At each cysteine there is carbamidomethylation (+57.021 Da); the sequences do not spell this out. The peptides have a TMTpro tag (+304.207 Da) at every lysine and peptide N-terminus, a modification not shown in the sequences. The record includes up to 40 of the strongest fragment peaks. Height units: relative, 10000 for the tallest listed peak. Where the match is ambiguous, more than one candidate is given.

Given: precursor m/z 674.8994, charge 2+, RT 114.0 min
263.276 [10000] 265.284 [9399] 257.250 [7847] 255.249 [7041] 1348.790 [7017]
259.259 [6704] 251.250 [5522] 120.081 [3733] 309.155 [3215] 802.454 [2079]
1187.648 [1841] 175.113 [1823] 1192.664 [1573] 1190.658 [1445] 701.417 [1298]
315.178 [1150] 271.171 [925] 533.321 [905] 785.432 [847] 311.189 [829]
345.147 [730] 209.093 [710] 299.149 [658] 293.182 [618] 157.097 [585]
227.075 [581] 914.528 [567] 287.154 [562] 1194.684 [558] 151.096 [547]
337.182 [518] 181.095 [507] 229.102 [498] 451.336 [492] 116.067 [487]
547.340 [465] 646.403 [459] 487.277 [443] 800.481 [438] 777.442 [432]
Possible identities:
1. IEPGVNFLR, 90%
Formula: C56[13C]7H102N14[15N]2O16; Calculated mass: 1347.7835 Da; Precursor mass error: +0.5 ppm; Cleavages seen: 4 of 8; Protein's organism: Cricetulus griseus; Order not shown by the fragments: I1-E2, P3-G4, F7-R9
Labelled peaks:
263.276 [10000](?) 265.284 [9399](?) 257.250 [7847](?) 255.249 [7041](?) 1348.790 [7017](prec)
259.259 [6704](?) 251.250 [5522](?) 120.081 [3733](F immonium) 309.155 [3215](?) 802.454 [2079](y7)
1187.648 [1841](?) 175.113 [1823](?) 1192.664 [1573](?) 1190.658 [1445](?) 701.417 [1298](b4)
315.178 [1150](?) 271.171 [925](?) 533.321 [905](?) 785.432 [847](y7-NH3) 311.189 [829](?)
345.147 [730](?) 209.093 [710](?) 299.149 [658](?) 293.182 [618](?) 157.097 [585](?)
227.075 [581](?) 914.528 [567](b6) 287.154 [562](?) 1194.684 [558](?) 151.096 [547](?)
337.182 [518](?) 181.095 [507](?) 229.102 [498](?) 451.336 [492](?) 116.067 [487](?)
547.340 [465](b2) 646.403 [459](?) 487.277 [443](?) 800.481 [438](b5) 777.442 [432](?)

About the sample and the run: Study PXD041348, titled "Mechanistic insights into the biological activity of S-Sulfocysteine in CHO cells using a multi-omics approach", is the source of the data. The sample was sourced from Cricetulus griseus. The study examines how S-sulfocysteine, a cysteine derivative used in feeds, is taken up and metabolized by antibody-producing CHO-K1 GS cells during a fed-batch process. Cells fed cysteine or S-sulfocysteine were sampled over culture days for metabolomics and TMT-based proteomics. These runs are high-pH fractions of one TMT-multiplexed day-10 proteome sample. Recorded for this sample: run type: fraction series; strain: CHO-K1 GS; material: cells; extract: tryptic peptides, high pH reversed-phase fraction; fraction: fraction 3. Enzyme: trypsin. Run on timsTOF Pro.